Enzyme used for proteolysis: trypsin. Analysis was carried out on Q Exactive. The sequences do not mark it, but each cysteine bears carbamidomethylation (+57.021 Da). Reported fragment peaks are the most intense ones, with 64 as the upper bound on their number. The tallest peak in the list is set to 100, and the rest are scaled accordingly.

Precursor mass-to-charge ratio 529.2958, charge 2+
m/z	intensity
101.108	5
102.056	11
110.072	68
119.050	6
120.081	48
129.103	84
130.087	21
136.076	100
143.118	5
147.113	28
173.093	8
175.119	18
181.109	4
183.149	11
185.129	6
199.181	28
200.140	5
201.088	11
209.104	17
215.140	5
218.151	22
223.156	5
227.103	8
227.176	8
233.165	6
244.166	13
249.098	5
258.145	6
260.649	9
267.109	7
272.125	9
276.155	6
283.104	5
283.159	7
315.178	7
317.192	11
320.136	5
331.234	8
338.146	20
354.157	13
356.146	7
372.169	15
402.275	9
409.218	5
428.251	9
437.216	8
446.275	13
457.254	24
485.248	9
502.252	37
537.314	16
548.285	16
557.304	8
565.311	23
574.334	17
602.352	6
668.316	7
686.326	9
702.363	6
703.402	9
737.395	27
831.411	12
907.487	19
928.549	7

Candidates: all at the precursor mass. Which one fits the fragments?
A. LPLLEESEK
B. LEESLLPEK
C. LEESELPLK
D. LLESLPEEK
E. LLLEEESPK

Answer: D, LLESLPEEK.

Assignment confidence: confident
Annotation:
- 147.113: y1
- 276.155: y2
- 502.252: y4
- 702.363: y6
- 831.411: y7
- 227.176: b2
- 129.103: y1-H2O
- 130.087: y1-NH3
- 258.145: y2-H2O
- 199.181: a2
- 101.108: imm. K
- 102.056: imm. E
Probable co-eluting peptide: KVAEHLGFTAEALAK [z=3] - y2 218.151, y3 331.234, y4 402.275, b4 428.251, b5 565.311, y6 602.352, y7 703.402, y9 907.487